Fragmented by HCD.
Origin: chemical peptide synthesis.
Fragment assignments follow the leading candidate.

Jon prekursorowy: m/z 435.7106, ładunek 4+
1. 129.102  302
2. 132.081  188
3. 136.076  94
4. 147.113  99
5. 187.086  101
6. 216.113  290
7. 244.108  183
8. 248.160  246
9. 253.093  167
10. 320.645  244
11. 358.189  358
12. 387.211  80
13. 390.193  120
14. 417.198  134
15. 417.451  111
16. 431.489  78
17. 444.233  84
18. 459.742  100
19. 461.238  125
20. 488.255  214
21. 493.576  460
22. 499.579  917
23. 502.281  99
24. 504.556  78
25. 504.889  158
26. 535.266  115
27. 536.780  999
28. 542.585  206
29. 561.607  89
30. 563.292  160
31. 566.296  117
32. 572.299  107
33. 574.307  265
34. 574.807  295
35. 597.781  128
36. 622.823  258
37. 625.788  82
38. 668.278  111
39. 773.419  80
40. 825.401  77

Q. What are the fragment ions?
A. y1 +K at 147.113; y2 +T at 248.160; y7++ at 459.742; y8++ +G at 488.255; y9++ +P at 536.780; y9+++ at 358.189; y10++ +A at 572.299; y11++ +T at 622.823; y12+++ +H at 461.238; y13+++ +D at 499.579; y14+++ +W at 561.607; b2 +GW at 244.108; b6 at 668.278; y1-H2O at 129.102; y10-H2O++ at 563.292; a2 at 216.113; int. DH at 253.093

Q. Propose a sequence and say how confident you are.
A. GWDHTAPGHRTFETK
Match confidence: 99%

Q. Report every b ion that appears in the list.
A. b2 and b6.

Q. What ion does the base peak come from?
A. At m/z 536.780 the ion is y9++, which denotes the last 9 residues (PGHRTFETK), charge 2+.